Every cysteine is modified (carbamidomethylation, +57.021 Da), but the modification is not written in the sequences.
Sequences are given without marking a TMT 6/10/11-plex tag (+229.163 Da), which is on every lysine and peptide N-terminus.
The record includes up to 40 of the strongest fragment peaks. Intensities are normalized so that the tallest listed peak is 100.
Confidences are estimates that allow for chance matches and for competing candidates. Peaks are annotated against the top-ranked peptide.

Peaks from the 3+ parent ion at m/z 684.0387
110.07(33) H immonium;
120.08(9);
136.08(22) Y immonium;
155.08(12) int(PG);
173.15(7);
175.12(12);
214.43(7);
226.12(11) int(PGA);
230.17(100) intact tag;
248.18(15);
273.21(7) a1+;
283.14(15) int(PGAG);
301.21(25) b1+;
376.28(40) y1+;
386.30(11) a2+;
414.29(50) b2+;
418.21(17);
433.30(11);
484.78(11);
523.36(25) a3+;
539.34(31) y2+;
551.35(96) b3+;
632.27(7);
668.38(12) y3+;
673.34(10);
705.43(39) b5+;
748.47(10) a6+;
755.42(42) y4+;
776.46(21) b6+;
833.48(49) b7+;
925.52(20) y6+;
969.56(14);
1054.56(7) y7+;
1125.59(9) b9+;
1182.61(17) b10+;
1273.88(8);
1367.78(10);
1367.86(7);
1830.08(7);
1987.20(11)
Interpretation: AIHPGAGYEGISEYK (firm)
Modifications: only the fixed ones
Calculated mass: 2049.0937 Da
Mass error: +0.3 ppm
Share of listed intensity explained: 81%
Cleavages seen: 13 of 14
Protein match: Dedicator of cytokinesis protein 5 (DOCK5, Q9H7D0)
Residues: 483-497
Species: Homo sapiens

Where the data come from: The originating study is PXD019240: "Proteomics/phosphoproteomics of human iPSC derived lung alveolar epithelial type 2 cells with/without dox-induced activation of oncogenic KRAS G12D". Derived from Homo sapiens. Enzymatic digestion was performed using trypsin. Mass spectrometer: Q Exactive HF-X. Multiply charged fragments may be listed at their singly charged m/z, since the data were charge-deconvoluted.